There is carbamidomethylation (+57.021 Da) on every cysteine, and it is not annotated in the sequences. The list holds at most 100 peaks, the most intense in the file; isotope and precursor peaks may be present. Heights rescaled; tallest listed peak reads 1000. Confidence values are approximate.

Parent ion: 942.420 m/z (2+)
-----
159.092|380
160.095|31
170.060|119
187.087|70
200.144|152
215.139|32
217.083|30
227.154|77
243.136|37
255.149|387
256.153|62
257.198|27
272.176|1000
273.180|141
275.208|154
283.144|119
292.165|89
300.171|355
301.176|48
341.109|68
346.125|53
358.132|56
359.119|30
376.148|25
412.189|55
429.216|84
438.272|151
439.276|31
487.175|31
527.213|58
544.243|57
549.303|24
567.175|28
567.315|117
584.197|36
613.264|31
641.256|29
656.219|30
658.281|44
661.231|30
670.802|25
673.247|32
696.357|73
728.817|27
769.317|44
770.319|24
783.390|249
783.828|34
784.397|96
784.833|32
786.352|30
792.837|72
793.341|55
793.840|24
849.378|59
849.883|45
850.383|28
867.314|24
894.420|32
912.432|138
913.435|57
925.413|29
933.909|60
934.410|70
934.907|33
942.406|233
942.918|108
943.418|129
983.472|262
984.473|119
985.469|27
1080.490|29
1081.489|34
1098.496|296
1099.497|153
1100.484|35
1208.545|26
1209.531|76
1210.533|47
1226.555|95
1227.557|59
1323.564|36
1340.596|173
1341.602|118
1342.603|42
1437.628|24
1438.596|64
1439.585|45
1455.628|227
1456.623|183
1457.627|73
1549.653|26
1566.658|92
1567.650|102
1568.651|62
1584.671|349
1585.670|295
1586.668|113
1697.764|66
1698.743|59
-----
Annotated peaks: 275.208 (y(2) +KK); 438.272 (y(3) +Y); 567.315 (y(4) +E); 696.357 (y(5) +E); 783.390 (y(6) +S); 912.432 (y(7) +E); 983.472 (y(8) +A); 1098.496 (y(9) +D); 1226.555 (y(10) +Q); 1340.596 (y(11) +N); 670.802 (y(11)++); 1455.628 (y(12) +D); 1584.671 (y(13) +E); 792.837 (y(13)++); 1697.764 (y(14) +L); 849.378 (y(14)++); 300.171 (b(2) +WL); 429.216 (b(3) +E); 544.243 (b(4) +D); 658.281 (b(5) +N); 786.352 (b(6) +Q); 257.198 (y(2)-H2O); 549.303 (y(4)-H2O); 894.420 (y(7)-H2O); 1080.490 (y(9)-H2O); 1208.545 (y(10)-H2O); 1209.531 (y(10)-NH3); 1323.564 (y(11)-NH3); 1437.628 (y(12)-H2O); 1438.596 (y(12)-NH3); 1566.658 (y(13)-H2O); 1567.650 (y(13)-NH3); 783.828 (y(13)-H2O++); 641.256 (b(5)-NH3); 769.317 (b(6)-NH3); 272.176 (a(2)); 933.909 (p-NH3++); 215.139 (internal-LE-CO); 217.083 (internal-ES); 243.136 (internal-LE); 292.165 (internal-YK); 341.109 (internal-EDN-H2O); 346.125 (internal-ESE); 359.119 (internal-EDN); 487.175 (internal-EDNQ); 159.092 (Imm-W); 160.095 (Imm-W isotope); 273.180 (a(2) isotope); 301.176 (b(2) isotope); 439.276 (y(3) isotope); 770.319 (b(6)-NH3 isotope); 784.397 (y(6) isotope); 793.341 (y(13)++ isotope); 793.840 (y(13)++ 2nd isotope); 849.883 (y(14)++ isotope); 850.383 (y(14)++ 2nd isotope); 913.435 (y(7) isotope); 934.410 (p-NH3++ isotope); 934.907 (p-NH3++ 2nd isotope); 984.473 (y(8) isotope); 985.469 (y(8) 2nd isotope); 1081.489 (y(9)-H2O isotope); 1099.497 (y(9) isotope); 1210.533 (y(10)-NH3 isotope); 1227.557 (y(10) isotope); 1341.602 (y(11) isotope); 1342.603 (y(11) 2nd isotope); 1456.623 (y(12) isotope); 1457.627 (y(12) 2nd isotope); 1568.651 (y(13)-NH3 isotope); 1585.670 (y(13) isotope); 1586.668 (y(13) 2nd isotope)
Potential peptides:
1) WLEDNQDAESEEYKK | 99%
Molecular formula: C81H118N20O32 | Explained intensity: 78% | Backbone bonds with an ion: 13 of 14 | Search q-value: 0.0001 | Order taken from the database: none

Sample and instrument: The material is from Bombyx mori. Experimental condition: material: whole animal; time: egg, freshly laid (white); stage: egg. Enzyme: trypsin. Tandem mass spectra were obtained on Orbitrap Exploris 480 by means of HCD fragmentation.